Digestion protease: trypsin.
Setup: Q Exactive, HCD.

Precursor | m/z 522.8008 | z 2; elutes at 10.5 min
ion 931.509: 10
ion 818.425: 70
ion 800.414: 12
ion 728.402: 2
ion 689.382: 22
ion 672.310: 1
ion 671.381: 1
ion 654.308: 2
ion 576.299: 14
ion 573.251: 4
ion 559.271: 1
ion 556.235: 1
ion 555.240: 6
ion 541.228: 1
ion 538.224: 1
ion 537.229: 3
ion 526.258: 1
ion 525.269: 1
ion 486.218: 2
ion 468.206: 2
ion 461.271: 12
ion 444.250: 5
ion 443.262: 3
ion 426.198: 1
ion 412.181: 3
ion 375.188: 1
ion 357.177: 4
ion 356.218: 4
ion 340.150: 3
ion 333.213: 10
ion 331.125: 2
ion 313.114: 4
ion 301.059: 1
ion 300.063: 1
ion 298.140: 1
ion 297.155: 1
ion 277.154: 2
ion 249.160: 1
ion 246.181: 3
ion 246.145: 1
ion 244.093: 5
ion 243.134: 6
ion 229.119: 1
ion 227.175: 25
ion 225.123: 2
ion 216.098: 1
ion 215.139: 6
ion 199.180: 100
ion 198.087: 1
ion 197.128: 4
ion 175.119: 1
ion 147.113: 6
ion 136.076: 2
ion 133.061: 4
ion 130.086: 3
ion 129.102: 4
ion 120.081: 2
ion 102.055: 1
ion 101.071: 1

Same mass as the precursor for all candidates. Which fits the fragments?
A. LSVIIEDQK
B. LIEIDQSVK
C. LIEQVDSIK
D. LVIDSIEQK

B
Matched b and y ions per candidate: 2 for A, 10 for B, 6 for C and 2 for D.

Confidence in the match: high, 99%
Annotation: 101.07 is Q immonium | 102.06 is E immonium | 129.10 is y1-H2O | 130.09 is y1-NH3 | 147.11 is y1 | 198.09 is internal QS-H2O | 199.18 is a2 | 215.14 is internal IE-CO | 216.10 is internal QS | 225.12 is internal IE-H2O | 227.18 is b2 | 229.12 is internal ID | 243.13 is internal IE | 244.09 is internal DQ | 246.18 is y2 | 313.11 is internal DQS-H2O | 331.13 is internal DQS | 333.21 is y3 | 356.22 is b3 | 357.18 is internal IDQ | 443.26 is y4-H2O | 461.27 is y4 | 486.22 is internal EIDQ | 559.27 is y5-NH3 | 576.30 is y5 | 689.38 is y6 | 800.41 is y7-H2O | 818.43 is y7 | 931.51 is y8